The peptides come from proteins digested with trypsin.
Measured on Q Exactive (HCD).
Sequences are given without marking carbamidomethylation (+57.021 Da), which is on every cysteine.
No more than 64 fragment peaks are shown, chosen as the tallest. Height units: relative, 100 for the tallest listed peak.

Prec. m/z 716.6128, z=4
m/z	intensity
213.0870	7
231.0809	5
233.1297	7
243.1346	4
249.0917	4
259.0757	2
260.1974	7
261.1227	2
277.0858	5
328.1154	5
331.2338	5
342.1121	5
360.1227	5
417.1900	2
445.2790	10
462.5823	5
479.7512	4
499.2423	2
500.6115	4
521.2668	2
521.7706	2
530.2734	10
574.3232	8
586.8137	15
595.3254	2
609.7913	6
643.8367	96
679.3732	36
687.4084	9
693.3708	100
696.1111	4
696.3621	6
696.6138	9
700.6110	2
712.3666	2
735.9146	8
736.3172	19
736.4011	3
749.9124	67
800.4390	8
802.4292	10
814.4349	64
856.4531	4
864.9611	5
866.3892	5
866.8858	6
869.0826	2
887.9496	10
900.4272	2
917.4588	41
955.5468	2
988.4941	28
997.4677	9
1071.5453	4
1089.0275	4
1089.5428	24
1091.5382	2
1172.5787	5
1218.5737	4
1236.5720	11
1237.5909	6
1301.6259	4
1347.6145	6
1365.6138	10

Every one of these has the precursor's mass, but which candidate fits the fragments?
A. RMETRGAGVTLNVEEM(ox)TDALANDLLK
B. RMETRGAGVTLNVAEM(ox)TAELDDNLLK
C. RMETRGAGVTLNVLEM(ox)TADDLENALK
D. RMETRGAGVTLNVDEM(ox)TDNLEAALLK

RMETRGAGVTLNVLEM(ox)TADDLENALK, choice C.

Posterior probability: 99%
Labelled peaks:
y2+	260.1974
y3+	331.2338
y4+	445.2790
y5+	574.3232
y6+	687.4084
y7+	802.4292
y8+	917.4588
y9+	988.4941
y10+	1089.5428
y11+	1236.5720
y12+	1365.6138
b3+	417.1900
b9++	479.7512
b10++	530.2734
b11++	586.8137
b12++	643.8367
b13++	693.3708
b13+++	462.5823
b14++	749.9124
b15++	814.4349
b16++	887.9496
b20++	1089.0275
y8-NH3+	900.4272
y10-H2O+	1071.5453
y11-CH4SO+	1172.5787
y11-H2O+	1218.5737
y11-H2O++	609.7913
y12-CH4SO+	1301.6259
y12-H2O+	1347.6145
b10-H2O++	521.2668
p-CH4SO++++	700.6110
int(M(ox)T-H2O)	231.0809
int(LE)	243.1346
int(M(ox)T)	249.0917
int(EM(ox)-H2O)	259.0757
int(EM(ox))	277.0858
b10-H2O++ 13C	521.7706